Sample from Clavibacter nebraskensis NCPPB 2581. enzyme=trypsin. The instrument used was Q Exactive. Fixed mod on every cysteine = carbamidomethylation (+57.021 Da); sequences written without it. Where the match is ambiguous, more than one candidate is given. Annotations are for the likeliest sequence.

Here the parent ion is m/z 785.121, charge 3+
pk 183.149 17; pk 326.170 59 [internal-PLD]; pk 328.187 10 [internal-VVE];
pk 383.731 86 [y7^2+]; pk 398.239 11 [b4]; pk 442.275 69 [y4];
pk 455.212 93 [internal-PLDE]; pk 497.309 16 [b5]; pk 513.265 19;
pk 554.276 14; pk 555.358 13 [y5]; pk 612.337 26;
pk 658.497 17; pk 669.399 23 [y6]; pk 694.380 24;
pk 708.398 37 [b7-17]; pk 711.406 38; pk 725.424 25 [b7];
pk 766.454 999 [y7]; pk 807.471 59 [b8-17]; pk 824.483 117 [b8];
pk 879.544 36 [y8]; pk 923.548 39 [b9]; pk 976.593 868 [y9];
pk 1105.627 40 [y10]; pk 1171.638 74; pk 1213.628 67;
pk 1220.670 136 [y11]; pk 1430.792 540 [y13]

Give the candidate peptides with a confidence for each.
IVANVVEVVPLDEPLPNLPVAR
P(correct): 0.99

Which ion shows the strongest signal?
Assignment for m/z 766.454: y7, i.e. the last 7 residues (PNLPVAR), charge 1+.